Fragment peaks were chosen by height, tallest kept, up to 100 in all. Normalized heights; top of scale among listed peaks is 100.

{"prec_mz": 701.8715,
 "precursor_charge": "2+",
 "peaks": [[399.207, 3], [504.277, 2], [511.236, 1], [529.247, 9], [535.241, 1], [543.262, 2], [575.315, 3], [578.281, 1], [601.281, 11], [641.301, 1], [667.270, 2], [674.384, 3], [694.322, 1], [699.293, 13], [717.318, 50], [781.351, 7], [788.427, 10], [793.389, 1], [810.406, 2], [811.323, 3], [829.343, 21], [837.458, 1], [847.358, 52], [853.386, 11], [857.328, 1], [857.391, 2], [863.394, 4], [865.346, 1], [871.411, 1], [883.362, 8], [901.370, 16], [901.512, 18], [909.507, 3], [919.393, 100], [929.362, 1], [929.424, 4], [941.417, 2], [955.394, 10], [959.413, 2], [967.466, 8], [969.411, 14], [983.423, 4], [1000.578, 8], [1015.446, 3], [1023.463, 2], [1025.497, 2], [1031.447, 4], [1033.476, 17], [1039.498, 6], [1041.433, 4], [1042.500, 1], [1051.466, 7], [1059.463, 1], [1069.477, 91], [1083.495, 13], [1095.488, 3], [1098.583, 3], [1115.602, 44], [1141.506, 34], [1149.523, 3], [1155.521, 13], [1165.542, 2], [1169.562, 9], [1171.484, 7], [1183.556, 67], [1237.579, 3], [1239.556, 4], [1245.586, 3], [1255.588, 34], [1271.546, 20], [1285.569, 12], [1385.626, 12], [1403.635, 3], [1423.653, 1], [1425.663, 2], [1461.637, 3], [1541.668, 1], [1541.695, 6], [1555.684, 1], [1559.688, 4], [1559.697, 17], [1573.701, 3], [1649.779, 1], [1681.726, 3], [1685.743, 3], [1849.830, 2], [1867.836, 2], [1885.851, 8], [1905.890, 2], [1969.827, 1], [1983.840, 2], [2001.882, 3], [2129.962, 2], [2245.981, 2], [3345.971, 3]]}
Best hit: TWDVLNVAGNVSK (90%)
Chemical formula: C62H99N17O20
Precursor mass error: +2.3 ppm
Matched intensity: 10%
Bond coverage: 7 of 12
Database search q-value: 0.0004
Protein match: Coenzyme A disulfide reductase (CD630_25400, Q182M6)
Residues the ladder does not order: T1-W2, G9-K13
Assigned peaks:
| m/z | ion |
|---|---|
| 1115.602 | y11 |
| 901.512 | y9 |
| 788.427 | y8 |
| 1000.578 | y10 |
| 575.315 | y6 |
| 1098.583 | y11-NH3 |
| 674.384 | y7 |
| 504.277 | y5 |

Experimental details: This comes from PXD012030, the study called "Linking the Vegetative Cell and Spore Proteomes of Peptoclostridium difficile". The specimen is from Clostridioides difficile 630. Recorded for this sample: strain: 630; method: 15N metabolic labelling; ZIC-HILIC fractionation; nanoLC FT-ICR MS/MS. Proteins were proteolysed with trypsin.